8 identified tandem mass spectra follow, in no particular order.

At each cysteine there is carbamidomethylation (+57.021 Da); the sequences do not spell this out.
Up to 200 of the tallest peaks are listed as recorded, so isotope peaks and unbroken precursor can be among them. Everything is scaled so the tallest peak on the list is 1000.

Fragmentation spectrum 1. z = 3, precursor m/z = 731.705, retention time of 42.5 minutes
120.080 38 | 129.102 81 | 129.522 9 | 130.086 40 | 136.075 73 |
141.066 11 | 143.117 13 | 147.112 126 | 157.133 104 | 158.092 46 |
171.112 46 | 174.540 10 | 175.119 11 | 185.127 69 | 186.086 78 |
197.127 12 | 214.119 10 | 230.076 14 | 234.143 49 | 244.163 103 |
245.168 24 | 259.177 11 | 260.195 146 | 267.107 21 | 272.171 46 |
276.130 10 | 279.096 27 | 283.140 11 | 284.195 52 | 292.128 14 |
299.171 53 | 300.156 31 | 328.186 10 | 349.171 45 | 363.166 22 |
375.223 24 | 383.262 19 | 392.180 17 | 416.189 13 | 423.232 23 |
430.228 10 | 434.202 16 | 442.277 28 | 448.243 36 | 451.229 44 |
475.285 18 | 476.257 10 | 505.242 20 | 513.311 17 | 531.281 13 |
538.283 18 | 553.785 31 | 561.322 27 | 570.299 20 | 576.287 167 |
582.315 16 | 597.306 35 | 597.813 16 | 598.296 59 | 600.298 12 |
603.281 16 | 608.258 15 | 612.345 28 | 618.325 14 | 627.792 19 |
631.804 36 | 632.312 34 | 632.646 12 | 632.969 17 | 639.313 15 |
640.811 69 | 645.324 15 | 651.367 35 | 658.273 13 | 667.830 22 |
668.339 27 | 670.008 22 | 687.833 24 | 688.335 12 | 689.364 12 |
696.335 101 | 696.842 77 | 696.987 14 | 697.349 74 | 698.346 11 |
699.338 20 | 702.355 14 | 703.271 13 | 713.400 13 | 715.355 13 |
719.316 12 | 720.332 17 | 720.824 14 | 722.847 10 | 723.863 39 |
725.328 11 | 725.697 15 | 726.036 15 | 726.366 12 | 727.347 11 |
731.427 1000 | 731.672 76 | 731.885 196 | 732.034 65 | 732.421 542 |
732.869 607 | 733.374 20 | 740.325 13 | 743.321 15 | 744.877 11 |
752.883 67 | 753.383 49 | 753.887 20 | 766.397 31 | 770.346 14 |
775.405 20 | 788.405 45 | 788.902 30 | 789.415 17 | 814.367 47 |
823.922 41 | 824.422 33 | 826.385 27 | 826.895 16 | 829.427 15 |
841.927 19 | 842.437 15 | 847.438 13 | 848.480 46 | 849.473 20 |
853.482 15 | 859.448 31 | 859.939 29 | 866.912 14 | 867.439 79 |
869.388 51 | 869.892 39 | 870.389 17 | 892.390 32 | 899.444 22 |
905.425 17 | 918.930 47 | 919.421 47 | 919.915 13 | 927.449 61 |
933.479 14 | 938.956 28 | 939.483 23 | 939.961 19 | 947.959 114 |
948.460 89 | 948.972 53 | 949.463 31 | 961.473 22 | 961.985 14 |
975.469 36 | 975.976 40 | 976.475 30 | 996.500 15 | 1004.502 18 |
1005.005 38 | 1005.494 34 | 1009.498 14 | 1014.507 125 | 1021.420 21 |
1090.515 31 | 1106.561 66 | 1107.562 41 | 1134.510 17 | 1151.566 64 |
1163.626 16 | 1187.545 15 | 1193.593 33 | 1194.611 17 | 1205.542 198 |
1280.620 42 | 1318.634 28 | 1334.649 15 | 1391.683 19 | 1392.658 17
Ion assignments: 175.119 = y1, 272.171 = y2, 442.277 = y4, 513.311 = y5, 848.480 = y8, 639.313 = y13 2+, 1334.649 = y14, 667.830 = y14 2+, 1391.683 = y15, 696.335 = y15 2+, 752.883 = y16 2+, 788.405 = y17 2+, 823.922 = y18 2+, 859.448 = y19 2+, 1005.005 = y22 2+, 185.127 = b2, 476.257 = b5, 618.325 = b7, 689.364 = b8, 961.473 = b22 2+, 158.092 = y1-NH3, 687.833 = y15-NH3 2+, 996.500 = y22-NH3 2+, 157.133 = a2, 244.163 = a3, 725.697 = prec-H2O 3+, 214.119 = internal AAA, 292.128 = internal SGF, 299.171 = internal ALGG, 363.166 = internal SGFA, 120.080 = immonium F, 245.168 = a3 iso1, 688.335 = y15-NH3 2+ iso1, 696.842 = y15 2+ iso1, 697.349 = y15 2+ iso2, 726.036 = prec-H2O 3+ iso1, 726.366 = prec-H2O 3+ iso2, 753.383 = y16 2+ iso1, 753.887 = y16 2+ iso2, 788.902 = y17 2+ iso1, 824.422 = y18 2+ iso1
ID: ALSGFAAALGGGGNNSPTHAGLPR
Confidence in the match: good, 90%
Elemental formula: C94H149N31O30
Backbone bonds with an ion: 13 of 23
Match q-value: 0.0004
Protein match: LiPocalin-Related protein (lpr-3, G5EEA2)
Measured neutral mass: 2192.093 Da

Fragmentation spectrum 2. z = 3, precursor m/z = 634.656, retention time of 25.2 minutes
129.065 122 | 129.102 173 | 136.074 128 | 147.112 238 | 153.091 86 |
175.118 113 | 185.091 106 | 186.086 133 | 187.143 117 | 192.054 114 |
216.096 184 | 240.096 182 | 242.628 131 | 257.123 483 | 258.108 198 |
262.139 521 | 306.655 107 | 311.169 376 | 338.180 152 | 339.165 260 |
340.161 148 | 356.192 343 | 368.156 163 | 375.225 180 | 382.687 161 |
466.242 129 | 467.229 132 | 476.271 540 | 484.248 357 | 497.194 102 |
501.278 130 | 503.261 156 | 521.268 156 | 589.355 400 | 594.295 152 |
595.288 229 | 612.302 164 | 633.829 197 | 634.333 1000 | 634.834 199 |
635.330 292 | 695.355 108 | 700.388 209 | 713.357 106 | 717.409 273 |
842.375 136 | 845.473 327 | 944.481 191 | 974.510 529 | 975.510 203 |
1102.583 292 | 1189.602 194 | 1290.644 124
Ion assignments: 147.112 = y1, 262.139 = y2, 375.225 = y3, 476.271 = y4, 589.355 = y5, 717.409 = y6, 845.473 = y7, 974.510 = y8, 1102.583 = y9, 1189.602 = y10, 1290.644 = y11, 186.086 = b2, 257.123 = b3, 356.192 = b4, 484.248 = b5, 612.302 = b6, 713.357 = b7, 129.102 = y1-H2O, 700.388 = y6-NH3, 240.096 = b3-NH3, 338.180 = b4-H2O, 339.165 = b4-NH3, 466.242 = b5-H2O, 467.229 = b5-NH3, 594.295 = b6-H2O, 595.288 = b6-NH3, 695.355 = b7-H2O, 129.065 = internal GA, 216.096 = internal SQ, 258.108 = internal QE, 975.510 = y8 iso1
ID: QGAVQQTSQEQQLTLDK
Confidence in the match: firm, 99%
Elemental formula: C78H132N24O31
Backbone bonds with an ion: 15 of 16
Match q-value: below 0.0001
Protein match: Helicase ATP-binding domain-containing protein (drh-3, Q93413)
Measured neutral mass: 1900.946 Da

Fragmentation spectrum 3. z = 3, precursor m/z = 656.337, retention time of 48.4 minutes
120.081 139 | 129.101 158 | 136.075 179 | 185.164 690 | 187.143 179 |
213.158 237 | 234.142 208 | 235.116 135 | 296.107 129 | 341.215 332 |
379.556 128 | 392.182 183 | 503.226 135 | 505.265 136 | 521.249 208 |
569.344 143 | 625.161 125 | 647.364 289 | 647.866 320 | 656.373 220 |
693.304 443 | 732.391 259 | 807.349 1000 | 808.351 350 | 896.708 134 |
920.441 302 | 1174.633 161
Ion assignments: 234.142 = y2, 521.249 = y5, 693.304 = y7, 807.349 = y8, 920.441 = y9, 213.158 = b2, 341.215 = b3, 732.391 = b6, 129.101 = y1-H2O, 185.164 = a2, 392.182 = internal YID, 505.265 = internal YIDL, 136.075 = immonium Y, 808.351 = y8 iso1
ID: VIQYIDLTTLNGDDTASK
Confidence in the match: good, 90%
Elemental formula: C85H139N21O32
Backbone bonds with an ion: 8 of 17
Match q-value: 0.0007
Protein match: Putative deoxyribose-phosphate aldolase (F09E5.3, Q19264)
Measured neutral mass: 1965.989 Da

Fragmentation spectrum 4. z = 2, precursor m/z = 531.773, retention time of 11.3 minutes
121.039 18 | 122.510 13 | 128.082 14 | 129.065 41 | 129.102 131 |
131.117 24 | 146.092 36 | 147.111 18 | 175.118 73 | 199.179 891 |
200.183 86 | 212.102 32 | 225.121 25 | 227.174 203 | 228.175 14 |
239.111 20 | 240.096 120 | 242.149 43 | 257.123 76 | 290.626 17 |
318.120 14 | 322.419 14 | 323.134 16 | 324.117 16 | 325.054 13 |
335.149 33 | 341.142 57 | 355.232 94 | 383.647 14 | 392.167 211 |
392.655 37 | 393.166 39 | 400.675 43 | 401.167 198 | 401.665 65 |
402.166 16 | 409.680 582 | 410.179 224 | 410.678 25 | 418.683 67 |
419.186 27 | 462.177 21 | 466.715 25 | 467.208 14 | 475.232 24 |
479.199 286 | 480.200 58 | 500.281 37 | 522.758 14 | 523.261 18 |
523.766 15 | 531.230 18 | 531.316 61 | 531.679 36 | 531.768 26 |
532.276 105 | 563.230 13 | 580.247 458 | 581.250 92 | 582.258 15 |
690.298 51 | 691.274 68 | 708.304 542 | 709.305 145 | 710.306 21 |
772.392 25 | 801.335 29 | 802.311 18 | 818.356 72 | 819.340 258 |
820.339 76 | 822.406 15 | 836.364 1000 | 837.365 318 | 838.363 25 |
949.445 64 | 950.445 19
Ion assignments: 175.118 = y1, 335.149 = y2, 392.167 = y3, 479.199 = y4, 580.247 = y5, 290.626 = y5 2+, 708.304 = y6, 836.364 = y7, 418.683 = y7 2+, 949.445 = y8, 475.232 = y8 2+, 227.174 = b2, 355.232 = b3, 318.120 = y2-NH3, 462.177 = y4-NH3, 690.298 = y6-H2O, 691.274 = y6-NH3, 818.356 = y7-H2O, 819.340 = y7-NH3, 409.680 = y7-H2O 2+, 466.715 = y8-NH3 2+, 199.179 = a2, 522.758 = prec-H2O 2+, 531.768 = prec 2+, 242.149 = internal IQ, 257.123 = internal QQ, 200.183 = a2 iso1, 228.175 = b2 iso1, 410.179 = y7-H2O 2+ iso1, 410.678 = y7-H2O 2+ iso2, 419.186 = y7 2+ iso1, 480.200 = y4 iso1, 581.250 = y5 iso1, 582.258 = y5 iso2, 709.305 = y6 iso1, 710.306 = y6 iso2, 820.339 = y7-NH3 iso1, 837.365 = y7 iso1, 838.363 = y7 iso2, 950.445 = y8 iso1
ID: LIQQTSGCR
Confidence in the match: firm, 99%
Elemental formula: C42H75N15O15S
Backbone bonds with an ion: 8 of 8
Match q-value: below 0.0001
Protein match: K Homology domain-containing protein (fubl-2, Q23487)
Measured neutral mass: 1061.531 Da

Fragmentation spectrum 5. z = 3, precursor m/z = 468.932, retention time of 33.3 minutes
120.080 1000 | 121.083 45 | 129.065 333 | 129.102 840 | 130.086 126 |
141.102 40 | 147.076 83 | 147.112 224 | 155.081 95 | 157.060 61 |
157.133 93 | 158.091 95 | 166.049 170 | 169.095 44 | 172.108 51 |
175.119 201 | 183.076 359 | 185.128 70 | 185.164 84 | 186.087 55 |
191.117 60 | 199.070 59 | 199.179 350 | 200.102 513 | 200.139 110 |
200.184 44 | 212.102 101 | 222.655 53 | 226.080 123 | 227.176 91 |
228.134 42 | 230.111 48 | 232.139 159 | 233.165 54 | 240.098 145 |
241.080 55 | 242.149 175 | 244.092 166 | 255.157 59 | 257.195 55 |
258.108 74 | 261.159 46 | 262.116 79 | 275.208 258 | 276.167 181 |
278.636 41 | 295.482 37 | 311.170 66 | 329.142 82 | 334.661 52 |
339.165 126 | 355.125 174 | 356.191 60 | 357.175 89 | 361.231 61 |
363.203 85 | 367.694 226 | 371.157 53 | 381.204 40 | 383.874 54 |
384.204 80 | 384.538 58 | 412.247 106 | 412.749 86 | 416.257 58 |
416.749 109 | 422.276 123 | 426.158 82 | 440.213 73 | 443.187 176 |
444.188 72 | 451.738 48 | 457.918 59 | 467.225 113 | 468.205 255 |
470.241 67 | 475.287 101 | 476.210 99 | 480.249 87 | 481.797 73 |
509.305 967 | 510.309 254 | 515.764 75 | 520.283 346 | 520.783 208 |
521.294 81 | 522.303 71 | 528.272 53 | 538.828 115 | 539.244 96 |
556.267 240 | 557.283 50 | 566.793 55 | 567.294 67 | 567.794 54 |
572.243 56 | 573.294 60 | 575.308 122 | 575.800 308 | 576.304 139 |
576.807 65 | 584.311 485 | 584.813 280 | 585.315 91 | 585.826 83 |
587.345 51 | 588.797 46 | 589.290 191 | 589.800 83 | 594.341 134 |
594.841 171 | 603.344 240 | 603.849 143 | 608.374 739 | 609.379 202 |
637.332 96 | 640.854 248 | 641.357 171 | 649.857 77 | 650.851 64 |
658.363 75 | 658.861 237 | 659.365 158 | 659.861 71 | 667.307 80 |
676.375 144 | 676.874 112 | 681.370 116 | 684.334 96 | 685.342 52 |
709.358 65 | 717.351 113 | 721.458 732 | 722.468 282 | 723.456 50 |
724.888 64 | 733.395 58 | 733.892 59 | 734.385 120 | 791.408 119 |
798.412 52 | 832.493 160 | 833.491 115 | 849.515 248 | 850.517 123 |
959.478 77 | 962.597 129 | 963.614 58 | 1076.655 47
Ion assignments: 147.112 = y1, 275.208 = y2, 422.276 = y3, 509.305 = y4, 255.157 = y4 2+, 608.374 = y5, 721.458 = y6, 361.231 = y6 2+, 849.515 = y7, 962.597 = y8, 481.797 = y8 2+, 1076.655 = y9, 538.828 = y9 2+, 603.344 = y10 2+, 200.102 = b2, 329.142 = b3, 443.187 = b4, 556.267 = b5, 684.334 = b6, 129.102 = y1-H2O, 130.086 = y1-NH3, 257.195 = y2-H2O, 832.493 = y7-NH3, 416.257 = y7-H2O 2+, 416.749 = y7-NH3 2+, 594.341 = y10-H2O 2+, 594.841 = y10-NH3 2+, 658.363 = y11-H2O 2+, 658.861 = y11-NH3 2+, 183.076 = b2-NH3, 426.158 = b4-NH3, 539.244 = b5-NH3, 667.307 = b6-NH3, 172.108 = a2, 528.272 = a5, 200.139 = internal NL-CO, 226.080 = internal EN-H2O, 228.134 = internal NL, 230.111 = internal QE-CO, 240.098 = internal QE-H2O, 242.149 = internal LQ, 244.092 = internal EN, 258.108 = internal QE, 276.167 = internal FK, 339.165 = internal ENL-H2O, 356.191 = internal NLQ, 357.175 = internal ENL, 363.203 = internal SFK, 120.080 = immonium F, 121.083 = immonium F iso1, 444.188 = b4 iso1, 510.309 = y4 iso1, 603.849 = y10 2+ iso1, 609.379 = y5 iso1, 659.365 = y11-NH3 2+ iso1, 659.861 = y11-NH3 2+ iso2, 685.342 = b6 iso1, 722.468 = y6 iso1, 833.491 = y7-NH3 iso1, 850.517 = y7 iso1
ID: AQENLQLVSFKK
Confidence in the match: firm, 99%
Elemental formula: C63H105N17O19
Backbone bonds with an ion: 10 of 11
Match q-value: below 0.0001
Protein match: Nop domain-containing protein (nol-58, O45012)
Measured neutral mass: 1403.774 Da

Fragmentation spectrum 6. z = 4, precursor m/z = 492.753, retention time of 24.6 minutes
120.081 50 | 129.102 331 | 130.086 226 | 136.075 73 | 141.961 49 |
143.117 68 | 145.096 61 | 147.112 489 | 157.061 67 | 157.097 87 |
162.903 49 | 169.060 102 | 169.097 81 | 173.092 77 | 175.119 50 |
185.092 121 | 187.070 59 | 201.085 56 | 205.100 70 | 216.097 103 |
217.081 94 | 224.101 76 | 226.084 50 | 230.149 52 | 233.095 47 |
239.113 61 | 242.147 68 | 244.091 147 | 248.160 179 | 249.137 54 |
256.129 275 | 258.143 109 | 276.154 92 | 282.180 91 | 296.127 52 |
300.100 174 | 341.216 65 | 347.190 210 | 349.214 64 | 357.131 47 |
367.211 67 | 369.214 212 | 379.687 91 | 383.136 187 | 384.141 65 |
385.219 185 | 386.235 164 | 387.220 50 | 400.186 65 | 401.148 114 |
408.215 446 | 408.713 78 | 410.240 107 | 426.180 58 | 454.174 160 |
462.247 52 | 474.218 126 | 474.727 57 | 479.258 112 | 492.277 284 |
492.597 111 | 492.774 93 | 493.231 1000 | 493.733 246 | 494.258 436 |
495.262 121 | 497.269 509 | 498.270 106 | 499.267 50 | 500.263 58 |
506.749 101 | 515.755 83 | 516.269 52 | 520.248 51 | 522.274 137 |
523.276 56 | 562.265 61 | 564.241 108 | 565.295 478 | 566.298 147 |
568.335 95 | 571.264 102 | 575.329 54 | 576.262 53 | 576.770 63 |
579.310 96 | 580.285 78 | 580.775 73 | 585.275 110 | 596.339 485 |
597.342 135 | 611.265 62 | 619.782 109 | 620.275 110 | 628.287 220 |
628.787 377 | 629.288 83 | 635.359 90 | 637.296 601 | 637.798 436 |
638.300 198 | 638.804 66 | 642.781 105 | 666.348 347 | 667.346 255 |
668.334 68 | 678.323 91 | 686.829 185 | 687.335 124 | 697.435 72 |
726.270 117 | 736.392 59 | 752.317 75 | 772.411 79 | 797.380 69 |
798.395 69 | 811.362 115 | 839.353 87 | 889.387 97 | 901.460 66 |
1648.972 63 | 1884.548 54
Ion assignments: 147.112 = y1, 248.160 = y2, 385.219 = y3, 522.274 = y4, 635.359 = y5, 772.411 = y6, 258.143 = y6 3+, 901.460 = y7, 515.755 = y8 2+, 637.296 = y10 2+, 686.829 = y11 2+, 185.092 = b2, 256.129 = b3, 369.214 = b4, 497.269 = b5, 596.339 = b6, 129.102 = y1-H2O, 130.086 = y1-NH3, 230.149 = y2-H2O, 367.211 = y3-H2O, 506.749 = y8-H2O 2+, 571.264 = y9-H2O 2+, 628.287 = y10-H2O 2+, 628.787 = y10-NH3 2+, 678.323 = y11-NH3 2+, 479.258 = b5-H2O, 579.310 = b6-NH3, 157.097 = a2, 341.216 = a4, 169.097 = internal PA, 216.097 = internal NE-CO, 239.113 = internal HT, 242.147 = internal LQ, 244.091 = internal NE, 282.180 = internal PAL, 410.240 = internal PALQ, 498.270 = b5 iso1, 523.276 = y4 iso1, 597.342 = b6 iso1, 629.288 = y10-NH3 2+ iso1, 637.798 = y10 2+ iso1, 638.300 = y10 2+ iso2, 638.804 = y10 2+ iso3, 687.335 = y11 2+ iso1
ID: SPALQVVNEEEHLHHTK
Confidence in the match: firm, 99%
Elemental formula: C85H134N26O28
Backbone bonds with an ion: 14 of 16
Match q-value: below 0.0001
Protein match: CTP synthase (ctps-1, A0A8S4QD99)
Measured neutral mass: 1966.983 Da

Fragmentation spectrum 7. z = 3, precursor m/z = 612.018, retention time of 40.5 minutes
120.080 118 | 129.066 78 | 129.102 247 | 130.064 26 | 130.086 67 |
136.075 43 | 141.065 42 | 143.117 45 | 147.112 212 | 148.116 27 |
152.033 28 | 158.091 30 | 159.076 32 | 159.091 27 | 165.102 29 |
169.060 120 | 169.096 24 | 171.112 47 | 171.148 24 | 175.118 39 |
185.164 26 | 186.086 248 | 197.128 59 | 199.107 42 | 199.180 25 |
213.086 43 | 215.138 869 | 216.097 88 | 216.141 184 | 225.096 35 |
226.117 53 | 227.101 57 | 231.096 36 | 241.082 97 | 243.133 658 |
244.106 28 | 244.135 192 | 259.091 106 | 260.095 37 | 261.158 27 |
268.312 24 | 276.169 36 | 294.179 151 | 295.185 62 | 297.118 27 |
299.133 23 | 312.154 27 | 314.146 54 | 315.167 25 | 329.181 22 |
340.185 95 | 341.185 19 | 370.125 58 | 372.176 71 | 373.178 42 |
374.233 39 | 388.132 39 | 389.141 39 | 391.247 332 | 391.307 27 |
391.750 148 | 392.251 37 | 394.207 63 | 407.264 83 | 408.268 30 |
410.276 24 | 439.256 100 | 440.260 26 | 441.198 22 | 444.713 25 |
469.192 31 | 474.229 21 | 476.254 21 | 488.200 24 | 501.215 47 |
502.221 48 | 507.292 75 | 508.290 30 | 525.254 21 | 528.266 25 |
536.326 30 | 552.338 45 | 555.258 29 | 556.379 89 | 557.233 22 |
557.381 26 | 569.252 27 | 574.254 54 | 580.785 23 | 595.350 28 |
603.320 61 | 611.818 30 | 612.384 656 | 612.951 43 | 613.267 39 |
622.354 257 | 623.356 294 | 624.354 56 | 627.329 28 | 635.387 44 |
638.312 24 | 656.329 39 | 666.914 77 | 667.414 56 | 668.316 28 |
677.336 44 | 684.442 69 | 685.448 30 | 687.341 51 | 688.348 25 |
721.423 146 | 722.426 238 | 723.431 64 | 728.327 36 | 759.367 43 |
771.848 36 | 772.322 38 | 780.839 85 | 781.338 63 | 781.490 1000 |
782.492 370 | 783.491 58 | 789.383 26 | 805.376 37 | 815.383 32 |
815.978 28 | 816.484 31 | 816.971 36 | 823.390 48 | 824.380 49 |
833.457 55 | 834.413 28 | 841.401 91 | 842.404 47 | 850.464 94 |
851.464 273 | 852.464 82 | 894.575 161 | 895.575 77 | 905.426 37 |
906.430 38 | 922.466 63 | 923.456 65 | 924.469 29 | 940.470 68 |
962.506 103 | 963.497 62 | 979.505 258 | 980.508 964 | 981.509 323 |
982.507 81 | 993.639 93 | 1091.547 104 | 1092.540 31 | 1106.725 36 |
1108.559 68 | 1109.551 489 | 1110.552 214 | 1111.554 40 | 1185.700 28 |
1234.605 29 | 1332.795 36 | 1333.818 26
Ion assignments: 147.112 = y1, 556.379 = y5, 684.442 = y7, 781.490 = y8, 391.247 = y8 2+, 894.575 = y9, 993.639 = y10, 1106.725 = y11, 666.914 = y13 2+, 186.086 = b2, 314.146 = b3, 502.221 = b5, 841.401 = b8, 940.470 = b9, 129.102 = y1-H2O, 130.086 = y1-NH3, 815.978 = y16-H2O 2+, 169.060 = b2-NH3, 297.118 = b3-NH3, 823.390 = b8-H2O, 824.380 = b8-NH3, 922.466 = b9-H2O, 158.091 = a2, 474.229 = a5, 226.117 = internal PGA, 340.185 = internal PEL, 394.207 = internal PGAPA, 410.276 = internal PAIK, 439.256 = internal PELV, 507.292 = internal PGAPAI, 552.338 = internal PELVI, 148.116 = y1 iso1, 391.750 = y8 2+ iso1, 392.251 = y8 2+ iso2, 440.260 = internal PELV iso1, 557.381 = y5 iso1, 667.414 = y13 2+ iso1, 685.448 = y7 iso1, 782.492 = y8 iso1, 783.491 = y8 iso2, 816.484 = y16-H2O 2+ iso1, 842.404 = b8 iso1, 895.575 = y9 iso1
ID: GQQSTPELVIPGAPAIKK
Confidence in the match: firm, 99%
Elemental formula: C82H140N22O25
Backbone bonds with an ion: 10 of 17
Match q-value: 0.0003
Protein match: WD repeat-containing protein 48 homolog (wdr-48, Q20059)
Measured neutral mass: 1833.032 Da

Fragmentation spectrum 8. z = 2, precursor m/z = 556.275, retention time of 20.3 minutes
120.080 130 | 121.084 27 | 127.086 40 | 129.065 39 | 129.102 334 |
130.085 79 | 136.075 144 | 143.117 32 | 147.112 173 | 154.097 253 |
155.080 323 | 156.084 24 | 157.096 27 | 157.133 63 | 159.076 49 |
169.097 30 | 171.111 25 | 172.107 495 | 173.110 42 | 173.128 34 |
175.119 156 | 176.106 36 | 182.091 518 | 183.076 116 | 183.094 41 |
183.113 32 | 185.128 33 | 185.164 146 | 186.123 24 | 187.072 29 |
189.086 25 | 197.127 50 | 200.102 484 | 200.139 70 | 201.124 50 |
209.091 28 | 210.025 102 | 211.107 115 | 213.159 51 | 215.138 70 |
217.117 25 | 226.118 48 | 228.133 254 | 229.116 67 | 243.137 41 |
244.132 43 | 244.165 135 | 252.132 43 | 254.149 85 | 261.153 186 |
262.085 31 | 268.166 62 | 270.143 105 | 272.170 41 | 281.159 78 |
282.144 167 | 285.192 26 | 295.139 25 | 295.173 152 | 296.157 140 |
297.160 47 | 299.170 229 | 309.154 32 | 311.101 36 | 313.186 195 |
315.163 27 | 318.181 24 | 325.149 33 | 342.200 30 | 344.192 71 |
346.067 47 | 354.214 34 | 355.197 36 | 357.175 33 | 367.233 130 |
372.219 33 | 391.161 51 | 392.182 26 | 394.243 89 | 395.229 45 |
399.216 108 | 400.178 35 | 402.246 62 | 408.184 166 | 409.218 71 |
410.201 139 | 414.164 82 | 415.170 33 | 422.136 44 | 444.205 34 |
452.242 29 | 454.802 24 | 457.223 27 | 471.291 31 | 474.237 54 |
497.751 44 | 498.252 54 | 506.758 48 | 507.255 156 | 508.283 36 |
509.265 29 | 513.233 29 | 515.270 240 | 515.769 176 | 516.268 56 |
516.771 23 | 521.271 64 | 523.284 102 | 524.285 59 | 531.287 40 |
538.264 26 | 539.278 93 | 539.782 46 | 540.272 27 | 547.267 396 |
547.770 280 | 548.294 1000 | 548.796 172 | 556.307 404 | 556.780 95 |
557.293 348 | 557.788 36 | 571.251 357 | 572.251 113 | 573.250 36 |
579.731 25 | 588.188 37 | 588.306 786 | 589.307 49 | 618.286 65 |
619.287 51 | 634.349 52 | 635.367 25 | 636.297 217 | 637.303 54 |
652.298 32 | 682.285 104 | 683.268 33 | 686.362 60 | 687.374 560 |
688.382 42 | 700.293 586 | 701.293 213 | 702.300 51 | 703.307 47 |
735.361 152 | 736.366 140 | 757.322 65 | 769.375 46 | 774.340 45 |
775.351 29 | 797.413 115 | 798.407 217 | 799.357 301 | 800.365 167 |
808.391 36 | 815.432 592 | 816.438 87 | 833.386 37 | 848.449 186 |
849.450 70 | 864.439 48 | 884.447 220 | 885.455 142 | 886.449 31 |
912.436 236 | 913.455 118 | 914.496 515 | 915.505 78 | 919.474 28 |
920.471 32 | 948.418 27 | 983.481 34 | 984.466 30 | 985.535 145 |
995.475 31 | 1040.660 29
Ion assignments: 147.112 = y1, 261.153 = y2, 408.184 = y3, 571.251 = y4, 700.293 = y5, 799.357 = y6, 400.178 = y6 2+, 912.436 = y7, 983.481 = y8, 200.102 = b2, 313.186 = b3, 129.102 = y1-H2O, 130.085 = y1-NH3, 244.132 = y2-NH3, 344.192 = y3-CH4SO, 391.161 = y3-NH3, 507.255 = y4-CH4SO, 636.297 = y5-CH4SO, 682.285 = y5-H2O, 683.268 = y5-NH3, 735.361 = y6-CH4SO, 848.449 = y7-CH4SO, 182.091 = b2-H2O, 183.076 = b2-NH3, 295.173 = b3-H2O, 296.157 = b3-NH3, 394.243 = b4-H2O, 395.229 = b4-NH3, 523.284 = b5-H2O, 833.386 = b7-H2O, 948.418 = b8-NH3, 172.107 = a2, 285.192 = a3, 547.267 = prec-H2O 2+, 342.200 = internal LVE, 136.075 = immonium Y, 173.110 = a2 iso1, 183.094 = b2-H2O iso1, 297.160 = b3-NH3 iso1, 524.285 = b5-H2O iso1, 547.770 = prec-H2O 2+ iso1, 572.251 = y4 iso1, 573.250 = y4 iso2, 637.303 = y5-CH4SO iso1, 701.293 = y5 iso1, 702.300 = y5 iso2, 703.307 = y5 iso3, 736.366 = y6-CH4SO iso1, 800.365 = y6 iso1, 849.450 = y7-CH4SO iso1
ID: QALVEYM[Oxidation]NK
Confidence in the match: firm, 99%
Elemental formula: C48H78N12O16S
Backbone bonds with an ion: 8 of 8
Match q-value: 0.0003
Protein match: Spindle-defective protein 5 (spd-5, P91349)
Measured neutral mass: 1110.535 Da

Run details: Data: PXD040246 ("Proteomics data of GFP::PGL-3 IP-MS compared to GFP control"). Source organism: Caenorhabditis elegans. Recorded for this sample: material: embryos; treatment: heat stress (26 °C); extract: GFP-Trap immunoprecipitation. Cleavage enzyme: trypsin. Acquired on Orbitrap Exploris 480 with HCD.